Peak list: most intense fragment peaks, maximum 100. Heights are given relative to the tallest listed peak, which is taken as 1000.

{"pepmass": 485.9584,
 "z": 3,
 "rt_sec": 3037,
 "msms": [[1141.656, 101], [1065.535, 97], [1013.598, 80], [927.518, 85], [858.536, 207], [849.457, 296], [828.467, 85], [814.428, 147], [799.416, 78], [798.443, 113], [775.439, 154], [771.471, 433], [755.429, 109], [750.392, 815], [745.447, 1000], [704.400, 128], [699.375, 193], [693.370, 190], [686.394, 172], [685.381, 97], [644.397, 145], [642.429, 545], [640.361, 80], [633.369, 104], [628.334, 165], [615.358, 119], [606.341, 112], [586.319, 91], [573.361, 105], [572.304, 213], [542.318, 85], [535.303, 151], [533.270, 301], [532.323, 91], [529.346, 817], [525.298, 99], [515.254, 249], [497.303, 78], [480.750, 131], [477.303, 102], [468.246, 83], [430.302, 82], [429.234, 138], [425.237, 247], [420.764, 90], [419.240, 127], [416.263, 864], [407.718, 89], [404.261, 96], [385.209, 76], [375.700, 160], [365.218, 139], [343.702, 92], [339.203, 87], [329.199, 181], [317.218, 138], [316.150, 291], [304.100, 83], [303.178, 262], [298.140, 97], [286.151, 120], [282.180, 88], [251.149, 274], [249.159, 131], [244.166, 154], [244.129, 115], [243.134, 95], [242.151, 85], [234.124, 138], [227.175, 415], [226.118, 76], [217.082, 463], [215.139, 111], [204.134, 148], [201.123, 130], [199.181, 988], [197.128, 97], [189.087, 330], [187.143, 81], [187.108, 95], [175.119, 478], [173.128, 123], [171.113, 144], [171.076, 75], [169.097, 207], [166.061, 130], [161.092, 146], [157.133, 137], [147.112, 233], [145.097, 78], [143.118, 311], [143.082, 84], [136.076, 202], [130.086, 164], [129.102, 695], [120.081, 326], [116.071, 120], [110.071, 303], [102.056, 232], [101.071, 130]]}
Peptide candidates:
- VSKQEIELLLQR, probability 99%
Bond coverage: 10 of 11; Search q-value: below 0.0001; Order not shown by the fragments: V1-S2
Identified fragments:
imm. Q 101.07
imm. E 102.06
b2-H2O 169.10
y1 175.12
b2 187.11
y2-NH3 286.15
y2 303.18
b7++ 407.72
y3 416.26
y4 529.35
b5 572.30
y5 642.43
b6 685.38
y6 771.47
b7 814.43
b8 927.52
y8 1013.60
y9 1141.66
Further peaks fit a co-eluting peptide: IHPAITAAVSEVGSAMTKR (4+, m/z 485.52): b2 251.15, y3 404.26, b4 419.24, b5 532.32, y4 535.30, y5 606.34, b6 633.37, y6 693.37, y7 750.39, y8 849.46, y10 1065.54

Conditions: In terms of species, the sample is from Maribacter sp. MAR_2009_72. Recorded for this sample: strain: MAR_2009_72 (DSM 29384); material: cells; medium: HaHa_100V with 0.3 g/L casamino acids; treatment: galactose; dose: 2 g/L; time: harvest at OD600 0.25. The sample was digested using trypsin. The instrument in this experiment was Q Exactive HF; ions were fragmented by HCD.